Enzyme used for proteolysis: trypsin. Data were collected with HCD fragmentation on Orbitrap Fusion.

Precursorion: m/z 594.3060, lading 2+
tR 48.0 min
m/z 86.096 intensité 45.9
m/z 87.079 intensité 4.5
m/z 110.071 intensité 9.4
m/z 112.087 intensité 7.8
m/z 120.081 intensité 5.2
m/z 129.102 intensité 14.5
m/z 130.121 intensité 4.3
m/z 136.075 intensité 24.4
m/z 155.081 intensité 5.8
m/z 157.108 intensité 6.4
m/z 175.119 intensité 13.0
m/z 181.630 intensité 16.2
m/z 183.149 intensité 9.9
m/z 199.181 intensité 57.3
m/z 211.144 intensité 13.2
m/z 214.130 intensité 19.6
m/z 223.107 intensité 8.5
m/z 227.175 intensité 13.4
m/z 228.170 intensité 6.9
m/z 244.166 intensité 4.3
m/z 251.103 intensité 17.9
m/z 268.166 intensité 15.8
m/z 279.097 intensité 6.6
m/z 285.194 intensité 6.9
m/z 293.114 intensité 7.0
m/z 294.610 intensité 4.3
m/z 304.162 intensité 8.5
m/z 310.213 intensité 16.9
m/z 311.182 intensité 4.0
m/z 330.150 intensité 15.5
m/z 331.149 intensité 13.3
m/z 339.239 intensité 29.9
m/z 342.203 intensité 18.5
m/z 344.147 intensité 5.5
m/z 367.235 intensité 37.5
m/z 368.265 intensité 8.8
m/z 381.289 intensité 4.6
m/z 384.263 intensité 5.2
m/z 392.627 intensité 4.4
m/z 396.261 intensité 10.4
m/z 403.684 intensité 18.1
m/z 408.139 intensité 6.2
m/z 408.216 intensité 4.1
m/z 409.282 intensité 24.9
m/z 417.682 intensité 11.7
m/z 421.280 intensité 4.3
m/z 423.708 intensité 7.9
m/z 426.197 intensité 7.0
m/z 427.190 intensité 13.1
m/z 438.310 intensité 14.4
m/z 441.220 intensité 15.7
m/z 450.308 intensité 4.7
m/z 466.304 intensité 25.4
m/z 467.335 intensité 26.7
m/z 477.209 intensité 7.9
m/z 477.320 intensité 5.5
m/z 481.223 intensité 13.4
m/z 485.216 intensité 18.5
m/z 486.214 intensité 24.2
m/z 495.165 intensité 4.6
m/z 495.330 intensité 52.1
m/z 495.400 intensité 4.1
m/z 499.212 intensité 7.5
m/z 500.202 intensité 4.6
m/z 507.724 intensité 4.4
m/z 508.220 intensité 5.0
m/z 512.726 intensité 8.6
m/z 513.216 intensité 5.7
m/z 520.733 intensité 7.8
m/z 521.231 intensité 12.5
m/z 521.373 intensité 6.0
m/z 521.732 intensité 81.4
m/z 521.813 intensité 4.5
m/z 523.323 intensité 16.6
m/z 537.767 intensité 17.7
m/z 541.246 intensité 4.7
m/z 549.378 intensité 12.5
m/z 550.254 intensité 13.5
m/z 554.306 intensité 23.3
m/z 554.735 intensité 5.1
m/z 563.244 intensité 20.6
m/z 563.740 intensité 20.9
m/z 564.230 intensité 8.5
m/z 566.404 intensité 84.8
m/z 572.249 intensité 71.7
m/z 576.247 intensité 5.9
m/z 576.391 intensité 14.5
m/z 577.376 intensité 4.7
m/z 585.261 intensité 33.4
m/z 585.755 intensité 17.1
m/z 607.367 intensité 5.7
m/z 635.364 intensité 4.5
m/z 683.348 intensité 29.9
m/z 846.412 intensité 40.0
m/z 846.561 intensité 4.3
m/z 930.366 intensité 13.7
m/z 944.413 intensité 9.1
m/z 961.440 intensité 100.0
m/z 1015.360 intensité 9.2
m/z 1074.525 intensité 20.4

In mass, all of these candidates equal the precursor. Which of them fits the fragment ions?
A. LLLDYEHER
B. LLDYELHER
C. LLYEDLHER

B. Matched b and y ions: 8 for A, 13 for B and 9 for C.

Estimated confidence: firm
Identified fragments: y1+ +R = 175.119 | y2+ +E = 304.162 | y3+ +H = 441.220 | y4+ +L = 554.306 | y5+ +E = 683.348 | y6+ +Y = 846.412 | y6++ = 423.708 | y7+ +D = 961.440 | y7++ = 481.223 | y8+ +L = 1074.525 | y8++ = 537.767 | b2+ +LL = 227.175 | b3+ +D = 342.203 | y1-H2O+ = 157.108 | y7-NH3+ = 944.413 | a2+ = 199.181 | internal DYE = 408.139 | L/I immonium = 86.096 | H immonium = 110.071 | R-NH3 immonium = 112.087 | Y immonium = 136.075